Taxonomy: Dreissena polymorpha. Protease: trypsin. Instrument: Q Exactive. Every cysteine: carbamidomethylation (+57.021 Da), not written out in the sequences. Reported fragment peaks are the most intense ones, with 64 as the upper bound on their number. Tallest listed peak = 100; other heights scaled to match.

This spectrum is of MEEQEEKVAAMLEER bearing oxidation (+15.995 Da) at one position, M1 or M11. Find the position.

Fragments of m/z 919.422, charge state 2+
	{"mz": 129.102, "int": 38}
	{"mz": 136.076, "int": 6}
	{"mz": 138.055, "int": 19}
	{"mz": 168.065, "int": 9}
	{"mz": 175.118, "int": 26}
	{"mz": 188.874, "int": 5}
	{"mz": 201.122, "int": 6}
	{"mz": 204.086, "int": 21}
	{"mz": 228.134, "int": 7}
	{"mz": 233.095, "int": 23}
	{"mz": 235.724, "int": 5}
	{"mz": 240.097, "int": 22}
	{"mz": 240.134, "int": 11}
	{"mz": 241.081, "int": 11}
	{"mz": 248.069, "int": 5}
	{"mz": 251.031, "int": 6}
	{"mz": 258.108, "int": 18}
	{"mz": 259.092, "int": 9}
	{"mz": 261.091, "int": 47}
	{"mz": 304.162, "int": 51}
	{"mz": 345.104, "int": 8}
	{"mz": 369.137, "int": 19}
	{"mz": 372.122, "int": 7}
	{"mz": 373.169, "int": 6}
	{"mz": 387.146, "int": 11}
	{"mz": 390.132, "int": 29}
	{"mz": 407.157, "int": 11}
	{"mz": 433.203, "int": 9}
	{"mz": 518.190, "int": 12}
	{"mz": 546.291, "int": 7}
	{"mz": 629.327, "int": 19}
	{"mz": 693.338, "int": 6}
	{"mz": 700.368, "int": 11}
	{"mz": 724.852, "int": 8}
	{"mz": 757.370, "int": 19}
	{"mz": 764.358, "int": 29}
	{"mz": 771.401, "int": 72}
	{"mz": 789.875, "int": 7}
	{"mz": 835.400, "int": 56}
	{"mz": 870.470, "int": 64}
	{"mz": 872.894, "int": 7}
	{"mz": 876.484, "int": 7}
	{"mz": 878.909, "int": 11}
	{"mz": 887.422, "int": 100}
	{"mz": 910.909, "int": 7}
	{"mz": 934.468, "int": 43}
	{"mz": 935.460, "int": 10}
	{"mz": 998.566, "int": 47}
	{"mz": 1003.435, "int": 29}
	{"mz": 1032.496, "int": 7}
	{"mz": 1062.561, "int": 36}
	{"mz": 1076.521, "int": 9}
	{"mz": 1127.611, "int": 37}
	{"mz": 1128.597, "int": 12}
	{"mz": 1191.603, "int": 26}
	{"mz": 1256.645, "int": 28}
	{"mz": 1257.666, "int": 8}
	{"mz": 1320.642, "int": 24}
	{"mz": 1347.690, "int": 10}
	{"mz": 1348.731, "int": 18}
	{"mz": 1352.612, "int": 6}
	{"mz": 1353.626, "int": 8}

Site = M11; peptide = MEEQEEKVAAM(+15.99)LEER. The evidence from b2 at 261.091, y7 at 835.400 and y8 at 934.468 fits M11 and not M1.

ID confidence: firm
Peak annotations:
175.118	y1
233.095	a2
261.091	b2
304.162	y2
372.122	b3-18
390.132	b3
433.203	y3
518.190	b4
546.291	y4
629.327	y5-64
724.852	y12(2+)
764.358	y6
771.401	y7-64
835.400	y7
870.470	y8-64
887.422	prec-64(2+)
910.909	prec-17(2+)
934.468	y8
998.566	y9-64
1003.435	b8
1062.561	y9
1127.611	y10-64
1191.603	y10
1256.645	y11-64
1320.642	y11